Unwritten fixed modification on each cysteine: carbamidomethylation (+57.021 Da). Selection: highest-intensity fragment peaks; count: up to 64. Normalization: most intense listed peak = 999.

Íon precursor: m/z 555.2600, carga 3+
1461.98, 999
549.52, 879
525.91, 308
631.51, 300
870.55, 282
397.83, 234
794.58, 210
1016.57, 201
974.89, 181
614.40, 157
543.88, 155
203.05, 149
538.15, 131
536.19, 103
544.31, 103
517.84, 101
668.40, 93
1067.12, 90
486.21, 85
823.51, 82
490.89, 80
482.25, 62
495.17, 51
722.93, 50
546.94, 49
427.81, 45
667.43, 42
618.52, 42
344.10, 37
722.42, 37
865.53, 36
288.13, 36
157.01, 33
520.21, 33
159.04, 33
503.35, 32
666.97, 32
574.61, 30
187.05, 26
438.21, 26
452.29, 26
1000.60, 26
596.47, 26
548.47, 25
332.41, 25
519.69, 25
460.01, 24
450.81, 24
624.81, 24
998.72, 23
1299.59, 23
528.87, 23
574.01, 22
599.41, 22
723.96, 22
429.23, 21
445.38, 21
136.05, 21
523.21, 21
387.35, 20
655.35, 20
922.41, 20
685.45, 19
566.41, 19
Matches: {"TTPEGQANAYADLQGK": "almost certain, 99%"}
Modifications: none
Calculated mass: 1662.7849 Da
Mass error: -16.1 ppm
Matched intensity: 67%
Backbone bonds with an ion: 10 of 15
Protein: AprB (aprB, A6YCU0)
Residues: 69-84
Residues whose order the peaks leave open: P3-E4, A11-D12, Q14-K16
Matched peaks: y3 at 332.41, y4 at 445.38, y6 at 631.51, y7 at 794.58, y7^2+ at 397.83, y8 at 865.53, y10^2+ at 525.91, y12^2+ at 618.52, y14 at 1461.98, b4 at 429.23, b5 at 486.21, b6 at 614.40, b7 at 685.45, b9 at 870.55, b13^2+ at 666.97, b6-18 at 596.47, b7-17 at 668.40, b10-17 at 1016.57, b11-18^2+ at 543.88, precursor-18^3+ at 549.52

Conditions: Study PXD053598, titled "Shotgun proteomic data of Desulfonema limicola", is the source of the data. Origin (species): Desulfonema limicola str. Jadebusen. The proteins underwent trypsin digestion. Instrument used: Bruker Daltonics amaZon series. Expect fragment mass errors of up to 0.5 m/z.